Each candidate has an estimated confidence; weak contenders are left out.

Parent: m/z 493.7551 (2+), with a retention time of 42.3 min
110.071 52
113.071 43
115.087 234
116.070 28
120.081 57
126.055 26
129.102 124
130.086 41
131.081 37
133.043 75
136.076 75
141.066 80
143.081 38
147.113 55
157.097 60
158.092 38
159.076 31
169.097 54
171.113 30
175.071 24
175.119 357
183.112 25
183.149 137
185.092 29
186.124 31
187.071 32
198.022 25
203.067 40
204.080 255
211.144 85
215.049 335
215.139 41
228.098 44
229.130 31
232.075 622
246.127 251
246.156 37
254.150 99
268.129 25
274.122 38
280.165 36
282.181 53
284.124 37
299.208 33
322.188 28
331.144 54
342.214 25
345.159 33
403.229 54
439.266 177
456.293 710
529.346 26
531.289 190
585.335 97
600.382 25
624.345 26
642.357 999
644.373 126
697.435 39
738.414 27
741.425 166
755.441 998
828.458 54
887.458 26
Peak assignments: y1 at 175.119, y2 at 246.156, y4 at 456.293, y5 at 585.335, y6 at 642.357, y7 at 755.441, b2 at 232.075, b3 at 345.159, y1-17 at 158.092, y2-17 at 229.130, y3-17 at 342.214, y4-17 at 439.266, y6-18 at 624.345, y7-17 at 738.414, a2 at 204.080, internal GE-28 at 159.076, internal LG at 171.113, internal PL-28 at 183.149, internal GE at 187.071, internal PL at 211.144, internal C[+57.0215]L-28 at 246.127, internal C[+57.0215]L at 274.122, internal PLA at 282.181, internal GEP at 284.124, internal C[+57.0215]LG at 331.144, imm(C(cam)) at 133.043
Top candidate: AC[+57.0215]LGEPLAR
Probability correct: 90%
Chemical formula: C41H71N13O13S
Precursor error: -5.9 ppm
Intensity explained: 68%
Cleavages seen: 6 of 8
Observed mass: 985.496 Da

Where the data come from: Sample: Homo sapiens. Experimental condition: clinical group: histologically normal; time: adult; material: liver; extract: basic reversed-phase peptide fractionation; method: basic reversed-phase fractionation, LTQ Orbitrap Elite; fraction: 13. The proteins had been digested by trypsin. Fragmentation | HCD.